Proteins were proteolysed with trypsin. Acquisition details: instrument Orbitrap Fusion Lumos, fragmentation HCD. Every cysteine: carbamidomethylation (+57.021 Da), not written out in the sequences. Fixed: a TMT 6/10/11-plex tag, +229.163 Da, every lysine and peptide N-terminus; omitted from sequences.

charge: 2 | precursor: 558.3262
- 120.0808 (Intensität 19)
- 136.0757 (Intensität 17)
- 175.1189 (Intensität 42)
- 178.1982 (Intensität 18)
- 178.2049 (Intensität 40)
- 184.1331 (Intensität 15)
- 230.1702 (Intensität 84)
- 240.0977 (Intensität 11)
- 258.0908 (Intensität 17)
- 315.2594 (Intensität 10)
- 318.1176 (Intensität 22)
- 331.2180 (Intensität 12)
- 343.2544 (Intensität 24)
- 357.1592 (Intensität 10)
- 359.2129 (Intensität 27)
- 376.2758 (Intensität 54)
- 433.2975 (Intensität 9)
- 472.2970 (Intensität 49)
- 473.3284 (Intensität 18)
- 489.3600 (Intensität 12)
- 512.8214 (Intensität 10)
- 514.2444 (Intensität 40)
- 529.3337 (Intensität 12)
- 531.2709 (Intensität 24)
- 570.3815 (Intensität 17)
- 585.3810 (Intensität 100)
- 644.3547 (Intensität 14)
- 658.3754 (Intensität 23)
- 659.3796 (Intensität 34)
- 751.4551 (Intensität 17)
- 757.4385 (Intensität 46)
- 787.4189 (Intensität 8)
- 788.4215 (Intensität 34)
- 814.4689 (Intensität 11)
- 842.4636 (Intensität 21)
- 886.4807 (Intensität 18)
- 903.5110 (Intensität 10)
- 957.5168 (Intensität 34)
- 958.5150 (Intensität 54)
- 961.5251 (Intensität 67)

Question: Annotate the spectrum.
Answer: y1 175.12, whole tag 230.17, a1 331.22, internal PCV 357.16, b1 359.21, b2 472.30, y4-NH3 514.24, y4 531.27, b3 585.38, y5 644.35, y6 757.44, a5 814.47, b5 842.46

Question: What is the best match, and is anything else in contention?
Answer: ELLPCVR (prob. 98%)

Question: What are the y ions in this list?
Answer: y1, y4, y5 and y6.

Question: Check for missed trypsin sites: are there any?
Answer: None were missed.

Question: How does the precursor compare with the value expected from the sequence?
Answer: Calculation gives m/z 558.3259, hence an error of +0.6 ppm.

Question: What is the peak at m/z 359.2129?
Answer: m/z 359.2129 is labelled b1, which refers to the first residue (E), charge 1+.